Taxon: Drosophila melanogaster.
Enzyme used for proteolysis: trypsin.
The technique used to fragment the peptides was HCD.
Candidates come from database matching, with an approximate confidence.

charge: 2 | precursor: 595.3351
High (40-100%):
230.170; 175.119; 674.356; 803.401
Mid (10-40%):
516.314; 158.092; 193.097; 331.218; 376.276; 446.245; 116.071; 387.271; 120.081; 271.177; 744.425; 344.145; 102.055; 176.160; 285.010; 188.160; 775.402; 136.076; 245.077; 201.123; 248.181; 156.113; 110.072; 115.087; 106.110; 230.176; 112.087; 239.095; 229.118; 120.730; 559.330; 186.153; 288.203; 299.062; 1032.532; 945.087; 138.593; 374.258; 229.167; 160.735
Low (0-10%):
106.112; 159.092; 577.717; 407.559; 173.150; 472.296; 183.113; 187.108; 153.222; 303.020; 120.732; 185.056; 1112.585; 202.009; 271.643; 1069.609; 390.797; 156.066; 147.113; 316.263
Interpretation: [TMT6plex]-TDLDEVLR
Probability: 0.99
Error: +0.3 ppm; Bond coverage: 7 of 7; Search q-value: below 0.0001; Observed mass: 1188.656 Da; Residues whose order the peaks leave open: none
Fragment assignments:
whole tag: 230.170
y1+: 175.119
b4+: 674.356
b5+: 803.401
y4+: 516.314
y1-NH3+: 158.092
b1+: 331.218
b2+: 446.245
y3+: 387.271
y2-NH3+: 271.177
y6+: 744.425
int. DLD: 344.145
immonium E: 102.055
a5+: 775.402
immonium R-NH3: 112.087
b3+: 559.330
y2+: 288.203